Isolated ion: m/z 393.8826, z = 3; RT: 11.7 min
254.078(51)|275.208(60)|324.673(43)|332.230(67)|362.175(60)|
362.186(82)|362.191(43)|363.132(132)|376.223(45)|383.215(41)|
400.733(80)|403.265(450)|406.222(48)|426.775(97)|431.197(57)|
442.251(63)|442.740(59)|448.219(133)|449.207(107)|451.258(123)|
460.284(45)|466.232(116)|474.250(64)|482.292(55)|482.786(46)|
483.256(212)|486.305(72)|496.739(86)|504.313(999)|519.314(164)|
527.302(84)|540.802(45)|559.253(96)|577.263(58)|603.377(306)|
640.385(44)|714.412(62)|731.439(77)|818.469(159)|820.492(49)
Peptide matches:
  TLM(+15.99)SQVTAGKK, probability 0.99
Mods: oxidation on M3; Mass error: -5.9 ppm; Intensity explained: 69%; Bonds covered: 8 of 10; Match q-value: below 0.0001; Order not fixed by the main ion series: T1-L2
Fragment annotation: {"275.208": "y(2)", "332.230": "y(3)", "362.175": "b(3)", "363.132": "M(+15.99)SQ internal", "400.733": "y(8)-H2O 2+", "403.265": "y(4)", "431.197": "b(4)-H2O", "449.207": "b(4)", "451.258": "y(9)-CH4SO 2+", "474.250": "y(9)-H2O 2+", "483.256": "y(9) 2+", "486.305": "y(5)-H2O", "504.313": "y(5)", "559.253": "b(5)-H2O", "577.263": "b(5)", "603.377": "y(6)", "714.412": "y(7)-NH3", "731.439": "y(7)", "818.469": "y(8)"}

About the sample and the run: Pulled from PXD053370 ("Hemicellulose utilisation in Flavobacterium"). Organism(s): Flavobacterium sp. F52. The sample: strain: DSM2064 (UW101); material: whole cells; medium: minimal A medium with glucose. The protease used was trypsin. MS instrument: Orbitrap Fusion.